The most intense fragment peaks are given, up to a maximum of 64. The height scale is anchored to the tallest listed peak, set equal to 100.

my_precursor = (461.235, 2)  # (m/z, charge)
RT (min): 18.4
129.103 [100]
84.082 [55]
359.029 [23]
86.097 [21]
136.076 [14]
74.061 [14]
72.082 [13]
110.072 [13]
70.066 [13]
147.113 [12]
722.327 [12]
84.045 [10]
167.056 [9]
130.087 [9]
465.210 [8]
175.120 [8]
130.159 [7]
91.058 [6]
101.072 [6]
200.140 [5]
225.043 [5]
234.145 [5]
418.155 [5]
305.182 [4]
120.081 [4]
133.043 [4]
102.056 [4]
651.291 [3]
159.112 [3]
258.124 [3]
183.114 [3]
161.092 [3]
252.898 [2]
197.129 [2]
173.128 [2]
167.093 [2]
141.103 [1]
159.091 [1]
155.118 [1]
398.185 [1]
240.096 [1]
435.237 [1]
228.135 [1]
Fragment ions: 129.103: y1-H2O+, 84.082: Imm-K-NH3, 147.113: y1+, 722.327: y6+, 130.087: y1-NH3+, 465.210: y4+, 200.140: b2+, 234.145: y2+, 305.182: y3+, 133.043: Imm-C(cam), 651.291: y5+, 183.114: b2-NH3+, 159.091: Imm-W
Best match: AKAWC[Carbamidomethyl]ASK, probability 90%
Chemical formula: C40H64N12O11S
Matched intensity: 53%
Cleavages seen: 6 of 7

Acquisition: The sample under study is from Arabidopsis thaliana. Experimental condition: strain: Col-0; material: roots; treatment: naphthyl acetic acid; dose: 5 µM; time: 3 days after treatment (17 days growth); medium: 0.3x Murashige and Skoog, 1% sucrose, liquid; extract: anti-GFP co-immunoprecipitation of crosslinked microsomes. Proteins were proteolysed with trypsin. The experiment used Q Exactive as its mass spectrometer.